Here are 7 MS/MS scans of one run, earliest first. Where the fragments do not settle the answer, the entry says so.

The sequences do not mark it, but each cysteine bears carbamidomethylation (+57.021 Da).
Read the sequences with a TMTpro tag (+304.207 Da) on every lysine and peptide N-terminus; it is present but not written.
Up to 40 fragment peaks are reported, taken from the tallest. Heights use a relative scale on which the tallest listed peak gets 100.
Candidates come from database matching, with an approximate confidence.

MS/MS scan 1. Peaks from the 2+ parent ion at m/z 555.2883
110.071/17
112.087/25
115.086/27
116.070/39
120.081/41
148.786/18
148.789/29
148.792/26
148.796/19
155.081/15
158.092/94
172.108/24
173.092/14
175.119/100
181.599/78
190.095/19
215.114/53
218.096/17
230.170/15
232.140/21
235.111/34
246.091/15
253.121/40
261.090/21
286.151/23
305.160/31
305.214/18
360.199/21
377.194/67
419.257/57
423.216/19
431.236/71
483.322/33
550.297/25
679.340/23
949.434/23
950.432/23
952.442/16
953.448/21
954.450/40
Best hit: NMEAGAGR
How sure: 0.99
Peaks accounted for: 112.087 [imm. R-NH3] | 158.092 [y1-NH3] | 175.119 [y1] | 215.114 [y2-NH3] | 232.140 [y2] | 286.151 [y3-NH3] | 305.214 [whole tag] | 360.199 [y4] | 419.257 [b1] | 431.236 [y5] | 550.297 [b2] | 679.340 [b3]

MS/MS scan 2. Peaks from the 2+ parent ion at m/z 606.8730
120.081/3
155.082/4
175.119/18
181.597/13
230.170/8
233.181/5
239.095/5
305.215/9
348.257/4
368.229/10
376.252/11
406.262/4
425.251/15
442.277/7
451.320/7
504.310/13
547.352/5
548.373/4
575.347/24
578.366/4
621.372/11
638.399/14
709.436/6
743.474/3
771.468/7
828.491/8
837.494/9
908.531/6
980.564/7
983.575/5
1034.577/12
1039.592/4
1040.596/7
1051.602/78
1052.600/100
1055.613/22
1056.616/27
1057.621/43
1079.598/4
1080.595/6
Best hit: QAPAVGLPR
How sure: 0.30
Not ruled out: QPAAVGLPR (prob. 0.25)
Peaks accounted for (top candidate): 175.119 [y1] | 305.215 [whole tag] | 368.229 [y3-NH3] | 425.251 [y4-NH3] | 442.277 [y4] | 504.310 [b2] | 709.436 [y7] | 743.474 [a5] | 771.468 [b5] | 828.491 [b6]

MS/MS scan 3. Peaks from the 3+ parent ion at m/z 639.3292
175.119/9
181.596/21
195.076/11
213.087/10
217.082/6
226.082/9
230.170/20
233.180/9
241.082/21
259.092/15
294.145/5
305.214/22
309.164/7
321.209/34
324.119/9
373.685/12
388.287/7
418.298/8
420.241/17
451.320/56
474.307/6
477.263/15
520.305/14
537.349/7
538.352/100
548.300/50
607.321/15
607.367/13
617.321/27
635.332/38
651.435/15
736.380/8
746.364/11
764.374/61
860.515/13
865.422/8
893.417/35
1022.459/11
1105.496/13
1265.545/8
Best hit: none found

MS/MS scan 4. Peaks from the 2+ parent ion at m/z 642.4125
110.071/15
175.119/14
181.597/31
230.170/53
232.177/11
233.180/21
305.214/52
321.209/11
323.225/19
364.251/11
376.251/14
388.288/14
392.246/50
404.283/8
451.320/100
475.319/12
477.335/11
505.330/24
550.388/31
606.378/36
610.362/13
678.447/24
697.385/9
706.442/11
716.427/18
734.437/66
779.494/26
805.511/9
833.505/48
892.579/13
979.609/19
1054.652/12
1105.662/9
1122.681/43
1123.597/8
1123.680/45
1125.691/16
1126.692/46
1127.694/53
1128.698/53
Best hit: no reliable match

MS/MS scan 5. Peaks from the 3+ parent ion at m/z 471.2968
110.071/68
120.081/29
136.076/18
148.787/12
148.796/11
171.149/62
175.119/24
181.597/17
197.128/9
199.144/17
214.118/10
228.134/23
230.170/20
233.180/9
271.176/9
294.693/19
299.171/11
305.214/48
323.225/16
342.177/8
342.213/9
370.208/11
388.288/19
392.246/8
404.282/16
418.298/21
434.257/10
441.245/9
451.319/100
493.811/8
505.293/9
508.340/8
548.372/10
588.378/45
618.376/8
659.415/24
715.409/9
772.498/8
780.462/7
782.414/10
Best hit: no peptide assigned

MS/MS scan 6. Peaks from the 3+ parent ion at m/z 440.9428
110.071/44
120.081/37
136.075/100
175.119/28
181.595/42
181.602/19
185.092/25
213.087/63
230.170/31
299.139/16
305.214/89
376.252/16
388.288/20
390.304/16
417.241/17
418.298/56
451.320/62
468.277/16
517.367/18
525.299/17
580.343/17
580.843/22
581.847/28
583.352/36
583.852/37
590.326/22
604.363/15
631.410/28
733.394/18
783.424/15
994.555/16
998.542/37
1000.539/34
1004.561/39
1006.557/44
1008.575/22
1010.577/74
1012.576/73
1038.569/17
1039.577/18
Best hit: none found

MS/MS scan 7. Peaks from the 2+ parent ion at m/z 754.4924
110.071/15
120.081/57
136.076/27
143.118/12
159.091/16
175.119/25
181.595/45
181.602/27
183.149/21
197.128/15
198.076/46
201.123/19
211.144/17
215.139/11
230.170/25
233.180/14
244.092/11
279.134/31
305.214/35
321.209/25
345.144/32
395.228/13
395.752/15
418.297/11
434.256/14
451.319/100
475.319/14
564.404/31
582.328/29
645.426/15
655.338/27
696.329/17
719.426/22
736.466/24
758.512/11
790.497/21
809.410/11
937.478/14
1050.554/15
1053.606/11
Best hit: unknown

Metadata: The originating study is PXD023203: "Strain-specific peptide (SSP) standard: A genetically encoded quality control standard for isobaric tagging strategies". Taxon: Mus musculus. A TMTpro 16-plex reference sample built from liver proteomes of eight genetically divergent mouse strains serves as a standard to measure reporter-ion interference, using peptides carrying strain-specific missense variants. The same mixed standard was injected in triplicate with three acquisition methods (high-resolution MS2, SPS-MS3, real-time-search MS3), each with and without FAIMS ion mobility. The digestion used trypsin. The mass spectrometer used was Orbitrap Eclipse, with HCD as the fragmentation method.